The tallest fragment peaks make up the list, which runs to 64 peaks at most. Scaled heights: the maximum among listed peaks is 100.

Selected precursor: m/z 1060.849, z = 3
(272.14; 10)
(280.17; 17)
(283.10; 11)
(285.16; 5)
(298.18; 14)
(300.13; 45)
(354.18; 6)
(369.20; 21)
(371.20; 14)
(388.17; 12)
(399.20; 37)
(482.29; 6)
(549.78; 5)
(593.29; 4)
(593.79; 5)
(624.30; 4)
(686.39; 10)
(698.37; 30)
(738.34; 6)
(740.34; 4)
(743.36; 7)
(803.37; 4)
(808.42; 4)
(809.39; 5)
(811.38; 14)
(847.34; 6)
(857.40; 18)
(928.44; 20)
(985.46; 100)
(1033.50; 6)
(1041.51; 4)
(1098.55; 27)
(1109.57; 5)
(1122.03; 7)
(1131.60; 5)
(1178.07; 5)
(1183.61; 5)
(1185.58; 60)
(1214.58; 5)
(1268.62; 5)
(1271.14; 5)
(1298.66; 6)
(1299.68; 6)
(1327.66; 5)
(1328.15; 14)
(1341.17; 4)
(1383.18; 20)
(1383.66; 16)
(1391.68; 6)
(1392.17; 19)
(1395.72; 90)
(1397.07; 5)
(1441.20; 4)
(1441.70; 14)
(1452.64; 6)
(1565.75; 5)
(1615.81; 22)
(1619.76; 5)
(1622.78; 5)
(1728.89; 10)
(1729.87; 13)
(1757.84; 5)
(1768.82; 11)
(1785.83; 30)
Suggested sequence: NANVQDLAIC(+57.02)HTDIGYPLSIGANC(+57.02)TIGHR, probability 99%
Formula: C134H214N42O44S2
Monoisotopic mass: 3179.5241 Da
Backbone bonds with an ion: 18 of 28
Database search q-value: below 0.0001
From protein: Transferase hexapeptide protein (Pden_3937, A1B909)
Protein positions: 54-82
Taxon: Paracoccus denitrificans
Matched peaks:
272.14 → a3
280.17 → internal PLS-18
283.10 → b3-17
285.16 → internal ANV
298.18 → internal PLS
300.13 → b3
369.20 → y3
371.20 → a4
399.20 → b4
482.29 → y4
549.78 → y10^2
593.29 → y11^2
593.79 → y11^2 M+1
698.37 → y13^2
738.34 → b7-17
743.36 → y6
803.37 → b15-17^2
808.42 → y15^2
809.39 → b8-17
857.40 → y7
928.44 → y8
985.46 → y9
1033.50 → b19-17^2
1041.51 → y19^2
1098.55 → y10
1178.07 → y21^2
1185.58 → y11
1298.66 → y12
1327.66 → y24^2
1383.18 → y25-17^2
1391.68 → y25^2
1395.72 → y13
1441.20 → y26^2
1441.70 → y26^2 M+1
1452.64 → b13
1565.75 → b14
1615.81 → y15
1622.78 → b15
1728.89 → y16
1757.84 → a16
1768.82 → b16-17
1785.83 → b16

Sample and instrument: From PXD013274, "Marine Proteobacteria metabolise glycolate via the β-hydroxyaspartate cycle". This sample is of Paracoccus denitrificans PD1222 origin. Experimental condition: strain: PD1222; material: cells; time: mid-exponential phase; extract: SDS lysate, tryptic peptides (SP3). The peptides come from proteins digested with trypsin. Recorded on Q Exactive.